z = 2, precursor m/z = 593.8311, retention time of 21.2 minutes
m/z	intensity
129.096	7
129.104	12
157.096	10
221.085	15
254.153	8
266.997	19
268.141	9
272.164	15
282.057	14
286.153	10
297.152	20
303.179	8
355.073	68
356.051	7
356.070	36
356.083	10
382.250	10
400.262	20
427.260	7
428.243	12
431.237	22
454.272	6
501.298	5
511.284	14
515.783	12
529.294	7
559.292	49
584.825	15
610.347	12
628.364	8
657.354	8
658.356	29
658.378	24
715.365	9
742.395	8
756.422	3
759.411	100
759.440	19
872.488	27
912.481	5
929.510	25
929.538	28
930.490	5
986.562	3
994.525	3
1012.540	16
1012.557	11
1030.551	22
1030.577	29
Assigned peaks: {"303.179": "y(2)", "431.237": "y(3)", "559.292": "y(4)", "658.356": "y(5)", "759.411": "y(6)", "872.488": "y(7)", "929.510": "y(8)", "1030.551": "y(9)", "515.783": "y(9)++", "157.096": "b(2)", "428.243": "b(5)", "529.294": "b(6)", "628.364": "b(7)", "756.422": "b(8)", "1012.540": "b(10)", "286.153": "y(2)-NH3", "912.481": "y(8)-NH3", "1012.557": "y(9)-H2O", "297.152": "b(4)-H2O", "511.284": "b(6)-H2O", "610.347": "b(7)-H2O", "994.525": "b(10)-H2O", "129.104": "a(2)", "501.298": "a(6)", "584.825": "parent-H2O++"}
Assignment: GVTGLTVQQQR (very strong)
Modifications: none; Chemical formula: C49H87N17O17; Precursor mass error: +0.9 ppm; Bond coverage: 9 of 10; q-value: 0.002; Protein: Small ribosomal subunit protein bS18B (rpsR2, P9WH47); Measured neutral mass: 1185.648 Da

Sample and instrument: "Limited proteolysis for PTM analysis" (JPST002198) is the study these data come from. The enzyme used for digestion was trypsin. The instrument was TripleTOF 5600.